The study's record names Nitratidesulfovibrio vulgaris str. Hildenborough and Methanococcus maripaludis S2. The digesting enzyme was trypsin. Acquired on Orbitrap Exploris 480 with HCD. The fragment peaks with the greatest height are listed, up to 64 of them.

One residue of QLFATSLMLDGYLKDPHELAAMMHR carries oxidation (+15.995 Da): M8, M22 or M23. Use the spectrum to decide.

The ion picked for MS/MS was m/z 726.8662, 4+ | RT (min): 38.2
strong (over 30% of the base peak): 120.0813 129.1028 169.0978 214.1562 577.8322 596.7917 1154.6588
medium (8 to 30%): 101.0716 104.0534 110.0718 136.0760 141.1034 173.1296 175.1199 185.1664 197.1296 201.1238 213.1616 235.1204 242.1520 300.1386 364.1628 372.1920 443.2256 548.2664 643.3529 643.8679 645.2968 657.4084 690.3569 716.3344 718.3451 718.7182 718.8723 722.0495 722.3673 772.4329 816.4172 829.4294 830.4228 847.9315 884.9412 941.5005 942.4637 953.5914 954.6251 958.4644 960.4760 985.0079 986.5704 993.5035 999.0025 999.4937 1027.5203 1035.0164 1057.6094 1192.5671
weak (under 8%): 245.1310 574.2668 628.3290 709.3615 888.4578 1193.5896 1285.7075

Position of the modification: M8. Written out: QLFATSLM[Oxidation]LDGYLKDPHELAAMMHR. y10++ at 596.7917, y7 at 829.4294 and y8 at 958.4644 can be matched with the modification on M8, but not with it on M22. A modification at M8 accounts for y10++ at 596.7917, y7 at 829.4294 and y8 at 958.4644, whereas one at M23 does not.

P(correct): 0.99
Annotated peaks:
101.0716  a1
104.0534  imm M
110.0718  imm H
120.0813  imm F
136.0760  imm Y
173.1296  int. SL-CO
175.1199  y1
201.1238  int. SL
214.1562  a2
235.1204  int. PH
242.1520  b2
364.1628  int. PHE
372.1920  b3-NH3
443.2256  y3
548.2664  y9++
574.2668  y4
596.7917  y10++
645.2968  y5
709.3615  y12-H2O++
716.3344  y6
718.3451  y12++
722.3673  prec-H2O++++
829.4294  y7
847.9315  b15-H2O++
884.9412  y15++
942.4637  y16++
958.4644  y8
999.0025  y17++
1192.5671  y10
1193.5896  b11